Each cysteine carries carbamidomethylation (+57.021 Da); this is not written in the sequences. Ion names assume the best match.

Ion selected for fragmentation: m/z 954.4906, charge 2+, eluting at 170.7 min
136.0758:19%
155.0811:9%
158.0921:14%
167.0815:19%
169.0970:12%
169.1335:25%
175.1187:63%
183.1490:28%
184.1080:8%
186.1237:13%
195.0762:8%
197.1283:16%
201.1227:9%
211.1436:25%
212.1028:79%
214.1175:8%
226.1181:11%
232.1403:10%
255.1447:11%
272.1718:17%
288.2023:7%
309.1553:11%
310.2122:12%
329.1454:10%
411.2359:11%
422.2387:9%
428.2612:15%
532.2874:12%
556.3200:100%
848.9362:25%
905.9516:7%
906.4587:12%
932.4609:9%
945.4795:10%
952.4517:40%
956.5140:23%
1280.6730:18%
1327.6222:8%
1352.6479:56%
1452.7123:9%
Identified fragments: 556.3200 (y6), 212.1028 (b2), 175.1187 (y1), 1352.6479 (b12), 952.4517 (b8), 183.1490 (int. PI-CO), 169.1335 (int. PV-CO), 211.1436 (int. PI), 848.9362 (y16^2), 956.5140 (y10), 197.1283 (int. PV), 428.2612 (y4), 158.0921 (y1-NH3), 906.4587 (y17^2 13C), 310.2122 (int. PIV), 169.0970 (int. AP), 411.2359 (y4-NH3), 309.1553 (b3), 226.1181 (int. GAP), 945.4795 (precursor-H2O^2), 232.1403 (y2), 422.2387 (b4), 184.1080 (a2), 195.0762 (b2-NH3), 905.9516 (y17^2)
Leading candidate: PNPIVFFDITADGAPVGR with a sodium ion in place of a proton (+21.982 Da) (unlocalised)
Estimated probability: 90%
Not ruled out: none close
Measured neutral mass: 1906.967 Da

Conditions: The biological source of the sample is Chlamydomonas reinhardtii. Sample conditions: strain: M32; genotype: wild type; material: isolated cilia. Digestion enzyme: trypsin. Instrument: Q Exactive HF, HCD.